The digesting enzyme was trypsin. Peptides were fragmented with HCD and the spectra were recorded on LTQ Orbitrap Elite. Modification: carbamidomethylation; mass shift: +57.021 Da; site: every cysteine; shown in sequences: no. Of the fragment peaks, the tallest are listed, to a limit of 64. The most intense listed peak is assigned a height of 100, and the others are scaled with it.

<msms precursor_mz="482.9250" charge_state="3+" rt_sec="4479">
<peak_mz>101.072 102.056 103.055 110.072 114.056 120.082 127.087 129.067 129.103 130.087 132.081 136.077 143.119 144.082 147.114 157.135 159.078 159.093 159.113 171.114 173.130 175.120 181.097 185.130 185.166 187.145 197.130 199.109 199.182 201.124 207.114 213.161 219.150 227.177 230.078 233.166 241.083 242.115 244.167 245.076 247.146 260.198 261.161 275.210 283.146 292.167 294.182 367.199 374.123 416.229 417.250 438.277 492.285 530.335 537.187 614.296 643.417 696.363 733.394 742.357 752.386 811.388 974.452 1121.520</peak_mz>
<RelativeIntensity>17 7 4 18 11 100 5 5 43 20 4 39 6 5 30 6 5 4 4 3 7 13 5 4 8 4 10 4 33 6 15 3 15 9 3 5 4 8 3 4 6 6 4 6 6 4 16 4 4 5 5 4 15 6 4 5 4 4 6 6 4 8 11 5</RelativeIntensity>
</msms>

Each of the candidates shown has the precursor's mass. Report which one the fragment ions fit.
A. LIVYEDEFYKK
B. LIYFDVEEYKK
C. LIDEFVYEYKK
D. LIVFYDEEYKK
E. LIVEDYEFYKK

LIVFYDEEYKK (D).

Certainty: 0.99
Fragment ions: 102.056 immonium E, 120.082 immonium F, 129.103 y1-H2O, 130.087 y1-NH3, 136.077 immonium Y, 147.114 y1, 185.166 int IV-CO, 199.182 a2, 213.161 int IV, 219.150 int VF-CO, 227.177 b2, 245.076 int DE, 247.146 int VF, 275.210 y2, 292.167 int YK, 374.123 int DEE, 438.277 y3, 537.187 int YDEE, 696.363 y5, 733.394 b6-H2O, 811.388 y6, 974.452 y7, 1121.520 y8